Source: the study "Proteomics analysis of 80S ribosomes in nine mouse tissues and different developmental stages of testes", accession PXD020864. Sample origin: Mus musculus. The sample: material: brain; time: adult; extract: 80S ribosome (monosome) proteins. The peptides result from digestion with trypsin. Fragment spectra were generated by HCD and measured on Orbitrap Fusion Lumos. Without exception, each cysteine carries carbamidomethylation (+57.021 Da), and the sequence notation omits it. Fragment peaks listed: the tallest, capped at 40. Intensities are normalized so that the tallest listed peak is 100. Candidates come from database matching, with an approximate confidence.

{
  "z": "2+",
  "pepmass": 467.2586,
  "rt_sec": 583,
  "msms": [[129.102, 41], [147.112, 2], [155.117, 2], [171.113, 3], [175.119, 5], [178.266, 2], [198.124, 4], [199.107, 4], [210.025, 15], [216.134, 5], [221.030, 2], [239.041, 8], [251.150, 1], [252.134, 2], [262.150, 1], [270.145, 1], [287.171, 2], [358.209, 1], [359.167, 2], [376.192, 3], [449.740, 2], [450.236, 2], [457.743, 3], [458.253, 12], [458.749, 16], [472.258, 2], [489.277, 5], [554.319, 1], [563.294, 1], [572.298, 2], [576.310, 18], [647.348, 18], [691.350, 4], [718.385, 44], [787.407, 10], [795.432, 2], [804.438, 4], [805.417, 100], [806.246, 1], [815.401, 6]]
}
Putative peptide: KSAASLNSR [confident]
Elemental formula: C37H68N14O14
Mass error: -1.4 ppm
Explained intensity: 70%
Cleavages seen: 8 of 8
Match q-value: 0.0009
Protein: Serine protease 1 (PRSS1, P00760)
Location: 114-122
Taxon: Bos taurus
Measured neutral mass: 932.503 Da
Peptide ends: one end was not made by the enzyme
Residues the ladder does not order: none
Peak annotations: 175.119 is y1, 198.124 is b2-H2O, 199.107 is b2-NH3, 216.134 is b2, 262.150 is y2, 270.145 is b3-NH3, 287.171 is b3, 358.209 is b4, 359.167 is y3-NH3, 376.192 is y3, 458.253 is p-H2O++, 458.749 is p-NH3++, 489.277 is y4, 576.310 is y5, 647.348 is y6, 718.385 is y7, 787.407 is y8-H2O, 805.417 is y8